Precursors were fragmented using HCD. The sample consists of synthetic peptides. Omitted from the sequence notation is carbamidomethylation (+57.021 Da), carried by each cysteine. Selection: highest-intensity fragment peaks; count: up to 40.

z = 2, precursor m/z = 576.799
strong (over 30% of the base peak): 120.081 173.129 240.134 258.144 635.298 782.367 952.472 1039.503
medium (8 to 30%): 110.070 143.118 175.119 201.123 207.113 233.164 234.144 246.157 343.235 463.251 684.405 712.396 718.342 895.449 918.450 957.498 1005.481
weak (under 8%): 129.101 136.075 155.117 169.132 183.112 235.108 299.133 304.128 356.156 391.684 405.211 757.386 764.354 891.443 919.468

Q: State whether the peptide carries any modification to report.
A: None to report.

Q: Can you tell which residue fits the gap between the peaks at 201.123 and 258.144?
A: Measured gap 57.021 versus residue mass 57.021: a match to glycine (G).

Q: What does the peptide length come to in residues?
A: 11 residues long.

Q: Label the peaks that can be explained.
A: 234.144 [y2+ +SK], 463.251 [y4+ +TQ], 635.298 [y6+ +GD], 782.367 [y7+ +F], 391.684 [y7++], 895.449 [y8+ +L], 952.472 [y9+ +G], 1039.503 [y10+ +S], 201.123 [b2+ +LS], 258.144 [b3+ +G], 129.101 [y1-H2O+], 764.354 [y7-H2O+], 183.112 [b2-H2O+], 240.134 [b3-H2O+], 173.129 [a2+], 405.211 [int. SGLF], 120.081 [imm. F]

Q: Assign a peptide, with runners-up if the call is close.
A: LSGLFGDTQSK
Assignment confidence: near certain

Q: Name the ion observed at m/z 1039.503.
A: m/z 1039.503 represents y10+, namely the last 10 residues (SGLFGDTQSK), charge 1+.

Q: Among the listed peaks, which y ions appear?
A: y2, y4, y6, y7, y8, y9 and y10.